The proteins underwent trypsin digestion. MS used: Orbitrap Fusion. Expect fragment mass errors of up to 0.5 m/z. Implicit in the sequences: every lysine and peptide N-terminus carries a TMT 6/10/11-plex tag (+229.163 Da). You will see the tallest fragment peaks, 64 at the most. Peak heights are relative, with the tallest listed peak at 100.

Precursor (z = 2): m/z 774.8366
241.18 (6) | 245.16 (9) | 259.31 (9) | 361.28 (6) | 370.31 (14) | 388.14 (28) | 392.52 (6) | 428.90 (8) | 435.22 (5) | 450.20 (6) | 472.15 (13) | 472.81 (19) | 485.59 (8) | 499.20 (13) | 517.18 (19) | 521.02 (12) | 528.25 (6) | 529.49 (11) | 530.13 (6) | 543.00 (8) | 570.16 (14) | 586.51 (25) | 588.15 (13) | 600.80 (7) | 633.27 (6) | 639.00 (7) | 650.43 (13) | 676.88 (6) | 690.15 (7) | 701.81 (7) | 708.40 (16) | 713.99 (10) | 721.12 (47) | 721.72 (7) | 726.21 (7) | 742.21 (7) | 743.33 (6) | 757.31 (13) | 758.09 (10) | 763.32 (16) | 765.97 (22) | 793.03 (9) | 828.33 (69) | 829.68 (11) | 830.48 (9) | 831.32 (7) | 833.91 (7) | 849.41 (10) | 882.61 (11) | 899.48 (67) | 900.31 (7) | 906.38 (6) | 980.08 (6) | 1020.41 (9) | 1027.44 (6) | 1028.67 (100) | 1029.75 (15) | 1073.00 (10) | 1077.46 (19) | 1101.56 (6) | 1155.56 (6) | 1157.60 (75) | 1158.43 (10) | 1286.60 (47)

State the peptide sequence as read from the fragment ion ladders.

With a charge of 2+, the precursor at m/z 774.8366 amounts to 1547.659 Da as a neutral molecule.

y ladder from the C-terminus, baseline water + proton = 19.018:
y 521.02: +502.00 = a stretch that the mass alone does not identify
y 650.43: +129.41 = E
y 721.12: +70.69 = A
y 849.41: +128.29 = possibly Q, or A + G
y 906.38: +56.97 = G
y 1020.41: +114.03 = possibly N, or G + G
y 1077.46: +57.05 = G
Remainder from the last y ion to MH+: 471.21 = possibly E + L/I, or N + Q, after taking off the terminal +229.16

Starting from a proton (1.007), the b series reads from the N-terminus:
b2 472.15: +471.14 = possibly E + L/I, or N + Q, after taking off the terminal +229.16
b3 529.49: +57.34 = G
b4 586.51: +57.02 = G
b 757.31: +170.80 = possibly G + N
b 828.33: +71.02 = A
b 899.48: +71.15 = A
b 1028.67: +129.19 = E
b 1157.60: +128.93 = E
b 1286.60: +129.00 = E
Last b -> MH+ - H2O (whole peptide): 244.06 = possibly D + E, or F + P, or L/I + M, or M(+15.99) + P

The complement of y 906.38 lies 56.78 from b 586.51: G
The complement of y 849.41 lies 57.05 from b 757.31: G

The steps fix <gap 471.14>GGGGGAAEEE<gap 244.06>, where a mass stands for residues that they leave open.

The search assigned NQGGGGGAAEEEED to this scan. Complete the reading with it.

The gap of 471.14 is [+229.1629]-NQ, calculated 471.264.
The gap of 244.06 is ED, calculated 244.070.
Calculated mass 1547.654 Da; observed 1547.659 Da.

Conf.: 99%
Matched peaks: y2-H2O+ (245.16); b2+ (472.15); y4+ (521.02); b3+ (529.49); b4+ (586.51); y5-NH3+ (633.27); y5+ (650.43); y6+ (721.12); b7+ (757.31); prec-H2O++ (765.97); b8+ (828.33); y8+ (849.41); b9+ (899.48); b9+ 13C (900.31); y9+ (906.38); y11+ (1020.41); b10+ (1028.67); b10+ 13C (1029.75); y12+ (1077.46); b11+ (1157.60); b11+ 13C (1158.43); b12+ (1286.60)